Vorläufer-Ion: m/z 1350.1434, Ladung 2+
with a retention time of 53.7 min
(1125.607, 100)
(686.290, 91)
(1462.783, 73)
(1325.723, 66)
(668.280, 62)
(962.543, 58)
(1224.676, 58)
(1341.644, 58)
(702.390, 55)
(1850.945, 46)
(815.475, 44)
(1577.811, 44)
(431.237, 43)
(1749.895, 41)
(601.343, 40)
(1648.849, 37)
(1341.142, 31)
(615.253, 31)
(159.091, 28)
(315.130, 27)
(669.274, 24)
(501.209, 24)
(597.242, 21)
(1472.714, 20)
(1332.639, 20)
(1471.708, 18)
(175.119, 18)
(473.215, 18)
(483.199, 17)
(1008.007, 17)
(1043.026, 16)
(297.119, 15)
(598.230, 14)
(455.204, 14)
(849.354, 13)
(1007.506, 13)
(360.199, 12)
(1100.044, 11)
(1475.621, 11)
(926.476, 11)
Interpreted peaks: 1125.607 y10 | 686.290 b7 | 1462.783 y13 | 1325.723 y12 | 668.280 b7-H2O | 962.543 y9 | 1224.676 y11 | 1341.644 prec-NH3^2 | 702.390 y7 | 1850.945 y17 | 815.475 y8 | 1577.811 y14 | 431.237 y4 | 1749.895 y16 | 601.343 y6 | 1648.849 y15 | 1341.142 prec-H2O^2 | 615.253 b6 | 159.091 imm W | 315.130 b4 | 501.209 b5 | 597.242 b6-H2O | 175.119 y1 | 473.215 a5 | 483.199 b5-H2O | 1008.007 y18^2 M+1 | 1043.026 y19^2 | 297.119 b4-H2O | 598.230 b6-NH3 | 849.354 b8 | 1007.506 y18^2 | 360.199 y3 | 1100.044 y20^2 | 1475.621 b14
Sequence: (ac)-TGGGWNAYTTADHTVYFLTGIAANR (prob. 75%)

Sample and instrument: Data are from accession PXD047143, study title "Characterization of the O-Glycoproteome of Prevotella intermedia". Organism(s): Prevotella intermedia ATCC 25611 = DSM 20706. Cleavage enzyme: trypsin. Tandem mass spectra were obtained on Orbitrap Fusion Lumos.